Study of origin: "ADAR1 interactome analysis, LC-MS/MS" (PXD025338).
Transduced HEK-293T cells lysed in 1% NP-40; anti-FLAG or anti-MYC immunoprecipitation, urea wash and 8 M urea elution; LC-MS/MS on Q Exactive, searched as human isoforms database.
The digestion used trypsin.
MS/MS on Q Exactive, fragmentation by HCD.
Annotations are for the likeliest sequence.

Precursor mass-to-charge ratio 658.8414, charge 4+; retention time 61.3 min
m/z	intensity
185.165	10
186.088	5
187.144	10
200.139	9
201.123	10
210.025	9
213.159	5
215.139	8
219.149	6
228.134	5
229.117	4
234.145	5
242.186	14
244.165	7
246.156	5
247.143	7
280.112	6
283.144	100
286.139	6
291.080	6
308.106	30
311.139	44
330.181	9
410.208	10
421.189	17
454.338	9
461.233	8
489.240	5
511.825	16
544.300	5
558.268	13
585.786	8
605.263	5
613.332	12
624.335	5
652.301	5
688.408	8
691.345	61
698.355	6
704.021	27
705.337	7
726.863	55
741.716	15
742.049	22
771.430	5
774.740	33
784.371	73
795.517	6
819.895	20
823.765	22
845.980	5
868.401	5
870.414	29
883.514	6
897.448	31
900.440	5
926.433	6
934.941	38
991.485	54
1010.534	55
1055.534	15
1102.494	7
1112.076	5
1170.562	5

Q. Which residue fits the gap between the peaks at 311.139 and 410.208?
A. The distance between the peaks is 99.069, which fits the residue mass of valine (V), 99.068.

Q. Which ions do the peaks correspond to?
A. y2 +AR (246.156); y4 +EN (489.240); y5 +Y (652.301); y11++ (691.345); y11+++ (461.233); y12++ +A (726.863); y13++ +D (784.371); y14++ +A (819.895); y15++ +T (870.414); y16++ +E (934.941); y17++ +L (991.485); y18++ +K (1055.534); y18+++ (704.021); y19++ +L (1112.076); y19+++ (741.716); y20+++ +V (774.740); y21+++ +F (823.765); b2 +YF (311.139); b3 +V (410.208); y16-NH3++ (926.433); a2 (283.144); internal VL-CO (185.165); internal NA (186.088); internal VL (213.159); internal FV-CO (219.149); internal LK (242.186); internal FV (247.143); internal VLKL (454.338); y19+++ 13C (742.049)

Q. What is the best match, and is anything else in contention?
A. YFVLKLETADAPARLEYYENAR, probability 99%

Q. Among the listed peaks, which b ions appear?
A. b2 and b3.